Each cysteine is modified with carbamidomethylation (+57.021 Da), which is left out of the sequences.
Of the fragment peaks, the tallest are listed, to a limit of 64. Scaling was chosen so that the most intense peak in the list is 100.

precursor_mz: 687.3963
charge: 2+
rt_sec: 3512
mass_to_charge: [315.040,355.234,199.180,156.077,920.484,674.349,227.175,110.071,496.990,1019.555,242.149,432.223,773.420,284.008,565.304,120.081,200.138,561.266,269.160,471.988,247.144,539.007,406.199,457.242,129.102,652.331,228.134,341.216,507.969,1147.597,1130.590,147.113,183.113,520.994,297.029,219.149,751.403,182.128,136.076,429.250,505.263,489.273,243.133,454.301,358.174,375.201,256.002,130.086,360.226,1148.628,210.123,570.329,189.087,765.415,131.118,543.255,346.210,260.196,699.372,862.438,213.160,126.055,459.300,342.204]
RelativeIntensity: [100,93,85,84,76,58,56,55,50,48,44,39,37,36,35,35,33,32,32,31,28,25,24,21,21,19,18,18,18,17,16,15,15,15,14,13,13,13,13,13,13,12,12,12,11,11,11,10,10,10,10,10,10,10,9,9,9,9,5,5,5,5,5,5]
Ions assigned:
- 156.077: y1 +H
- 269.160: y2 +L
- 432.223: y3 +Y
- 561.266: y4 +E
- 674.349: y5 +L
- 773.420: y6 +V
- 920.484: y7 +F
- 1019.555: y8 +V
- 227.175: b2 +IL
- 355.234: b3 +Q
- 454.301: b4 +V
- 543.255: y4-H2O
- 1130.590: y9-NH3
- 565.304: y9-H2O(2+)
- 199.180: a2
- 200.138: internal-QV-CO
- 213.160: internal-VL
- 219.149: internal-VF-CO
- 228.134: internal-QV
- 242.149: internal-LQ
- 243.133: internal-LE
- 247.144: internal-VF
- 341.216: internal-LQV
- 342.204: internal-VLE
- 346.210: internal-VFV
- 360.226: internal-FVL
- 375.201: internal-QVF
- 406.199: internal-LEY
- 489.273: internal-FVLE
- 505.263: internal-VLEY
- 110.071: H immonium
- 120.081: F immonium
- 136.076: Y immonium
Interpretation: ILQVFVLEYLH - 99%
Modified residues: none; Elemental formula: C68H104N14O16; Precursor error: +1.9 ppm; Backbone bonds with an ion: 9 of 10; From protein: Glutaminyl-peptide cyclotransferase (QPCT, Q16769); Location: 350-360; Species: Homo sapiens; Neutral mass: 1372.778 Da; Residues the ladder does not order: none

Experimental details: Sample from Homo sapiens. Fragment ions were generated by HCD.